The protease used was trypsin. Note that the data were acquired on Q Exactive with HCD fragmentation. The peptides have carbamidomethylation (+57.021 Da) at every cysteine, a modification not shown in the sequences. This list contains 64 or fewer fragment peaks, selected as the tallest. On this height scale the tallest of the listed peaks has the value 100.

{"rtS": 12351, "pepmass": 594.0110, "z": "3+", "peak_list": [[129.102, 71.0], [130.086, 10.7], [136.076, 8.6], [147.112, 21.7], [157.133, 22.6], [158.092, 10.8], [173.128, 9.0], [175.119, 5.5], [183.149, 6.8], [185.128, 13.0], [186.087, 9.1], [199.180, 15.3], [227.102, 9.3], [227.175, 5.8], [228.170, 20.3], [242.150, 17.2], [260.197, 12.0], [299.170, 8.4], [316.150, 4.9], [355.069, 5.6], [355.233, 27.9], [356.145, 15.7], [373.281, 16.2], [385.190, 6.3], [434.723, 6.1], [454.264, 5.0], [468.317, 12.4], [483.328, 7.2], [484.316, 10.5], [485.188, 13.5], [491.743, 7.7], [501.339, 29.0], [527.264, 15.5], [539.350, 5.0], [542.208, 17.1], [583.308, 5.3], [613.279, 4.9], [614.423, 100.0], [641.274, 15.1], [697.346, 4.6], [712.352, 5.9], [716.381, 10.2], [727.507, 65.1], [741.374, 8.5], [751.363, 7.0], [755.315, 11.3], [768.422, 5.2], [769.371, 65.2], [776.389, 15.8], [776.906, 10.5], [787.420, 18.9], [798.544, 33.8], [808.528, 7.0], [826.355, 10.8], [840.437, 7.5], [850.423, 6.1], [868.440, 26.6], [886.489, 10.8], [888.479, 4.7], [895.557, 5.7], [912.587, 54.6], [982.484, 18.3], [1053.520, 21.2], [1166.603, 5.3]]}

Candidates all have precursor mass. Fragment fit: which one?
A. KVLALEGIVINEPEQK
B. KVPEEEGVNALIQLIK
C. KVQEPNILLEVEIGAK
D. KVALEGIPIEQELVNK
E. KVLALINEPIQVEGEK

Result: B, KVPEEEGVNALIQLIK. How many b and y ions match? 2 for A, 21 for B, 2 for C, 2 for D and 2 for E.

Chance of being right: 99%
Marked peaks: 129.102 y1-H2O, 130.086 y1-NH3, 147.112 y1, 157.133 internal AL-CO, 158.092 internal NA-CO, 185.128 internal AL, 186.087 internal NA, 199.180 internal LI-CO, 227.102 internal PE, 227.175 internal LI, 228.170 b2, 242.150 internal IQ, 260.197 y2, 299.170 internal NAL, 355.233 internal LIQ, 356.145 internal PEE, 373.281 y3, 385.190 b7++, 434.723 b8++, 454.264 b4, 468.317 internal LIQL, 483.328 y4-H2O, 484.316 y4-NH3, 485.188 internal PEEE, 491.743 b9++, 501.339 y4, 527.264 b10++, 542.208 internal PEEEG, 583.308 b5, 614.423 y5, 641.274 internal PEEEGV, 712.352 b6, 727.507 y6, 741.374 a7, 751.363 b7-H2O, 768.422 y14-NH3++, 769.371 b7, 798.544 y7, 850.423 b8-H2O, 868.440 b8, 895.557 y8-NH3, 912.587 y8, 982.484 b9, 1053.520 b10, 1166.603 b11